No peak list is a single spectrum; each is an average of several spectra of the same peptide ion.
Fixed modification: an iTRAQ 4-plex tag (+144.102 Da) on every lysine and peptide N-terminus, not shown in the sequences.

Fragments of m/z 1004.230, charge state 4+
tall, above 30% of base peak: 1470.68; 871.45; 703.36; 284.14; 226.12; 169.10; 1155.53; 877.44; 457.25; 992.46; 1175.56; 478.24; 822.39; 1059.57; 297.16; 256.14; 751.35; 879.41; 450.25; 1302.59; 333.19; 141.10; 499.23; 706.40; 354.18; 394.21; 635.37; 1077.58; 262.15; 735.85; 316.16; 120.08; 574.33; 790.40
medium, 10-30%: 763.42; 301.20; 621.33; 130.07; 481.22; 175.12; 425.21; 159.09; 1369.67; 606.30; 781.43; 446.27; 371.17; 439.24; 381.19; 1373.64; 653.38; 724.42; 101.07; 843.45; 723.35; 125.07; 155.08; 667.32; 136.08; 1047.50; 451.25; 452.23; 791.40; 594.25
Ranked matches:
  GVSS[Phospho]PVAGPAQPPPWPQPAPWSQPAFYDSSEQIASR, probability 80%
  GVS[Phospho]SPVAGPAQPPPWPQPAPWSQPAFYDSSEQIASR, probability 20%
Protein: Synaptopodin-2 (Synpo2, Q91YE8)
Species: Mus musculus
Ions assigned (top candidate):
imm(Q): 101.07
imm(F): 120.08
imm(Y): 136.08
int PA-CO: 141.10
int GP: 155.08
imm(W): 159.09
int PA: 169.10
y1: 175.12
int QP: 226.12
int PW-CO: 256.14
y2: 262.15
int PW: 284.14
int PAQ: 297.16
b2: 301.20
y3-NH3: 316.16
y3: 333.19
int GPAQ: 354.18
int PWS: 371.17
int PPW: 381.19
int PAQP: 394.21
y4: 446.27
int PAPW: 452.23
b4-H3PO4: 457.25
int PPPW: 478.24
int PWSQ: 499.23
y5: 574.33
int PAFYD: 594.25
int PPWPQ: 606.30
b6-H3PO4: 653.38
int PAPWSQ: 667.32
int PPPWPQ: 703.36
a6: 723.35
y13^2: 735.85
b6: 751.35
b8-H3PO4: 781.43
y7: 790.40
y7 M+1: 791.40
b7: 822.39
y8: 877.44
b8: 879.41
y9: 992.46
b10: 1047.50
b11-H3PO4: 1077.58
y10: 1155.53
b11: 1175.56
y11: 1302.59
b13: 1369.67
y12: 1373.64
y13: 1470.68

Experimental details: The sample is from Mus musculus. Fragmentation method: HCD.